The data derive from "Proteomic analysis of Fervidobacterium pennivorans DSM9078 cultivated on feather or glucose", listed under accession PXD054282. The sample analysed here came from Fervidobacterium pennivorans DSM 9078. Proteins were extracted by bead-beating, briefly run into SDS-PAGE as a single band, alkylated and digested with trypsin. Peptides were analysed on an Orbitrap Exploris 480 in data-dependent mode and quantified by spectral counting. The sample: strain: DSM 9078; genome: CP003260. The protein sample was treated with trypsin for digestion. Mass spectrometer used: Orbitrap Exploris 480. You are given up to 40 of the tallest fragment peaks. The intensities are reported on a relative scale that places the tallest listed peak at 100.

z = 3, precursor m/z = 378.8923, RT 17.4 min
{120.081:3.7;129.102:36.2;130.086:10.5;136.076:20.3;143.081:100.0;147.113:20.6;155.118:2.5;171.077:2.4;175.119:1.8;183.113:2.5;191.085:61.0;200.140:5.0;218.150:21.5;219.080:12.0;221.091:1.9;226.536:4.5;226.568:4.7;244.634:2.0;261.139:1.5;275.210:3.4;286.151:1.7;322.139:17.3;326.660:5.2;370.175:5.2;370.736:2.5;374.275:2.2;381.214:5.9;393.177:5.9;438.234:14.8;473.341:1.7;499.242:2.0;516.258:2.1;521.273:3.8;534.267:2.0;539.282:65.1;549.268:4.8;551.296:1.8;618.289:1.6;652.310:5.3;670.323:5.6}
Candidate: ERFTQVVKK
Match confidence: 0.90
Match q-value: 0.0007; Source protein: Purine nucleoside phosphorylase (Ferpe_0787, H9UBL1); Position in protein: 253-261; Neutral mass: 1133.655 Da; Residues the ladder does not order: E1-R2, F3-T4
Annotated peaks: 120.08 = immonium F | 129.10 = y1-H2O | 130.09 = y1-NH3 | 147.11 = y1 | 275.21 = y2 | 286.15 = b2 | 374.28 = y3 | 473.34 = y4 | 516.26 = b4-H2O | 534.27 = b4